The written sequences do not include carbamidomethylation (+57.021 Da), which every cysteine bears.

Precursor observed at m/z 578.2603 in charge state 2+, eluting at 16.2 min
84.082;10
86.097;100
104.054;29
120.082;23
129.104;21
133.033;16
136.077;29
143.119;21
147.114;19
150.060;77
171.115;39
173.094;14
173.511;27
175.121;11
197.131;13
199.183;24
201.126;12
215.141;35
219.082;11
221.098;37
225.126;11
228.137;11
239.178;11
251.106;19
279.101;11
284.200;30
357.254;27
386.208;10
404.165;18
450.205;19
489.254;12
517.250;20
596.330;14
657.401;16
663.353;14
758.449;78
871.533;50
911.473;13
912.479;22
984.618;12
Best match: MSANISETTAM
Match confidence: 0.99
Modifications: none
Elemental formula: C45H78N12O19S2
Error: +9.8 ppm
Bond coverage: 5 of 10
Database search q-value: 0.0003
Measured neutral mass: 1154.506 Da
Fragment ions:
86.097  immonium L/I
150.060  y1
221.098  y2
104.054  immonium M
517.250  b5
404.165  b4
489.254  a5
219.082  b2
386.208  internal SANI

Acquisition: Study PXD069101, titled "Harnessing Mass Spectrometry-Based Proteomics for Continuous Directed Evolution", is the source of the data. The biological material was derived from Saccharomyces cerevisiae. Yeast OrthoRep populations carrying the Arabidopsis methionine synthases AtMS1 or AtMS2 were continuously evolved under rising selenomethionine in methionine-free medium. Label-free untargeted proteomics compared evolved with unevolved (starter) populations of each enzyme to assess target enzyme abundance and host methionine metabolic adaptation. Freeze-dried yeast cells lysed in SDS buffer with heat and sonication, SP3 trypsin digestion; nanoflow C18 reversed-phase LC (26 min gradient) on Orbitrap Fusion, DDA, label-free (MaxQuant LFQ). Sample conditions: method: nano C18 LC, Orbitrap Fusion DDA, label-free. Enzymatic digestion was performed using trypsin. How were the ions fragmented? By HCD.